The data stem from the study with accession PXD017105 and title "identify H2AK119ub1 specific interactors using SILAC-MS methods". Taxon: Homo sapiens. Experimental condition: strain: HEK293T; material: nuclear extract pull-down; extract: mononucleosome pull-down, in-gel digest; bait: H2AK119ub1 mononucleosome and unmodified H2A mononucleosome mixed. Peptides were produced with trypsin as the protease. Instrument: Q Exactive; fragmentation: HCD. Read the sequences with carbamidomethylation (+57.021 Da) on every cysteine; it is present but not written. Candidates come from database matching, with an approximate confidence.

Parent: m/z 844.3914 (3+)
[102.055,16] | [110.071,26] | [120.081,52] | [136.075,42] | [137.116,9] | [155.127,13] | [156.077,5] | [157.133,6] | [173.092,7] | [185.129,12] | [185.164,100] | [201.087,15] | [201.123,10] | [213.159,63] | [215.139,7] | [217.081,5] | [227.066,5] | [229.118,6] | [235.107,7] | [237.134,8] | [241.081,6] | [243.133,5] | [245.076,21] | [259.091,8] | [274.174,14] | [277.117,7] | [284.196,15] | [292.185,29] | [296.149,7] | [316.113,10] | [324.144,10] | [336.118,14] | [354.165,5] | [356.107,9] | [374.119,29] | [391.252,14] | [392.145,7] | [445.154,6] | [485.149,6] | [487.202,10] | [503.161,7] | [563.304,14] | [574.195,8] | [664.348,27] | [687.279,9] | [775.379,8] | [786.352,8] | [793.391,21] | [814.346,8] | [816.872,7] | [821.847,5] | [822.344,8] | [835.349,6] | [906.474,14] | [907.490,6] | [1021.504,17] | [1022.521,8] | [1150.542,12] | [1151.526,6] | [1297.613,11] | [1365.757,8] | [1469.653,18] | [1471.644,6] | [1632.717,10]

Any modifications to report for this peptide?
Yes. On the peptide: a heavy SILAC label on K22.

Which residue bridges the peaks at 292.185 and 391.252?
The separation is 99.067, consistent with valine (V) at residue mass 99.068.

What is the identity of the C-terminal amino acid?
Lysine (K).

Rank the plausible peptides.
VLAEDEELYGDFEDLETGDVHK(+8)
Match probability: 99%

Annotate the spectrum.
ion	m/z
a2	185.16
b2	213.16
F immonium	120.08
Y immonium	136.08
int. EDE	374.12
y2	292.19
y6	664.35
H immonium	110.07
int. ED	245.08
y7	793.39
y13	1469.65
y9	1021.50
E immonium	102.06
int. AE	201.09
b3	284.20
y3	391.25
y5	563.30
y8	906.47
y2-H2O	274.17
int. YGD	336.12
y1	155.13
int. LA	185.13
y10	1150.54
y11	1297.61
y14	1632.72
int. AED	316.11
int. DEEL	487.20
int. DL-CO	201.12
y1-H2O	137.12
int. EDE-H2O	356.11
b7	786.35
int. EE	259.09
int. VH	237.13
y7-H2O	775.38
int. DFE	392.15
int. FE	277.12
int. EDEE	503.16
int. EL-CO	215.14
y14^2	816.87
int. AE-CO	173.09
int. EE-H2O	241.08
int. LA-CO	157.13
int. AEDE	445.15
int. DL	229.12
int. ED-H2O	227.07
int. EL	243.13
int. ED-CO	217.08

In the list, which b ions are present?
b2, b3 and b7.

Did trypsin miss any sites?
It has none.

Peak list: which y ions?
y1, y2, y3, y5, y6, y7, y8, y9, y10, y11, y13 and y14.

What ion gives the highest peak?
The signal at m/z 185.164 is annotated a2: the first 2 residues (VL), charge 1+, minus CO.